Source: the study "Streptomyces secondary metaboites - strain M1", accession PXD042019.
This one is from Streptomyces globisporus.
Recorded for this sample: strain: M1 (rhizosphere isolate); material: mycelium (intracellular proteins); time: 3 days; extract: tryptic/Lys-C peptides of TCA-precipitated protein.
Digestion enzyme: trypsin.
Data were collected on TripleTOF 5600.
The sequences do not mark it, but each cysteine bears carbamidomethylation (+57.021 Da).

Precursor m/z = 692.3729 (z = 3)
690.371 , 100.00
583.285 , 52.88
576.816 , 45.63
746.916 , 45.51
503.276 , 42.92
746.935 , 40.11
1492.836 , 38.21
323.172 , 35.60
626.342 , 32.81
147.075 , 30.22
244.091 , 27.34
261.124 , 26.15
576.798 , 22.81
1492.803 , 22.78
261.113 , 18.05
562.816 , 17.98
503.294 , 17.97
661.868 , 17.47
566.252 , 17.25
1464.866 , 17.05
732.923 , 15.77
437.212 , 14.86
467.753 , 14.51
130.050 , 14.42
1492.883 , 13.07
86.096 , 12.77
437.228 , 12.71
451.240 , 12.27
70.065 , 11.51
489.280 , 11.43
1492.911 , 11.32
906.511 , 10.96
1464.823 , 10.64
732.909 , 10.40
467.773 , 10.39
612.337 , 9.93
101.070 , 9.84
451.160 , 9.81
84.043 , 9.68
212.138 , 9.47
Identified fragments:
y1	147.075
y2	261.124
y5	583.285
b8^2	467.753
b9^2	503.276
b10^2	576.816
b11^2	626.342
b12^2	661.868
b13^2	690.371
b14	1492.836
b14^2	746.916
y1-NH3	130.050
y2-NH3	244.091
y5-NH3	566.252
a14	1464.823
int PPQ	323.172
int PPQN	437.212
Imm-P	70.065
Imm-E-H2O	84.043
Imm-L/I	86.096
Imm-Q	101.070
Candidate peptides:
  LGLIERDHAFVAGLPPQNQ (99%)
Monoisotopic mass: 2074.0960 Da
Share of listed intensity explained: 67%
Bond coverage: 9 of 18
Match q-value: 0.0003
From protein: Ferredoxin (D3105_24600, A0A2U8NLE4)
Residues the ladder does not order: L1-H8, P15-Q17